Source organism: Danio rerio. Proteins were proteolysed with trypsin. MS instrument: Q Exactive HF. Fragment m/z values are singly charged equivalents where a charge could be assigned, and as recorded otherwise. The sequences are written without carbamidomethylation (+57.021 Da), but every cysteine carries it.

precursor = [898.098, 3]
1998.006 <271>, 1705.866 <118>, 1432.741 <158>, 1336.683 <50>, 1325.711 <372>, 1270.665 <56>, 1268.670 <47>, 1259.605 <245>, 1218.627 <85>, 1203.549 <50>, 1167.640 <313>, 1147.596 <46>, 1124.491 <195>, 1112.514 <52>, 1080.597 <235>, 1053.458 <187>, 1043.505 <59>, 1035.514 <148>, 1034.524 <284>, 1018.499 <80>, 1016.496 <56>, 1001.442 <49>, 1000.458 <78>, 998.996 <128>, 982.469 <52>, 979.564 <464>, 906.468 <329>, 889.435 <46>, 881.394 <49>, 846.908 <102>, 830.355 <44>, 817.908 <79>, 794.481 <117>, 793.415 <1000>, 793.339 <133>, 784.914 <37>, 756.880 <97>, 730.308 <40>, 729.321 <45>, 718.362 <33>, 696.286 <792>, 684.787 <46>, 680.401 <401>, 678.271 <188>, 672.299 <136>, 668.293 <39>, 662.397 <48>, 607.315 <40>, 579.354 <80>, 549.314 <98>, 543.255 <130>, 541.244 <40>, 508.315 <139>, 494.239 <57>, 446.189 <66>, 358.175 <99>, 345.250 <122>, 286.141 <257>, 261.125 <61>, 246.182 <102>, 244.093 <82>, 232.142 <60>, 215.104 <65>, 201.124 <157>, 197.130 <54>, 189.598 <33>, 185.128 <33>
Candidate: KSDDSYPPYANEGTSTWITAYVVK
Match probability: 99%
Other contenders: none found
Modified residues: none
Explained intensity: 48%
Cleavages seen: 14 of 23
Fragment assignments:
246.182  y2
345.250  y3
508.315  y4
579.354  y5
680.401  y6
979.564  y8
1080.597  y9
1167.640  y10
1325.711  y12
784.914  y14++
998.996  y18++
446.189  b4
696.286  b6
793.339  b7
1053.458  b9
1124.491  b10
662.397  y6-H2O
678.271  b6-H2O
668.293  a6
244.093  int(NE)
261.125  int(YP)
358.175  int(YPP)
543.255  int(PPYAN)
672.299  int(PPYANE)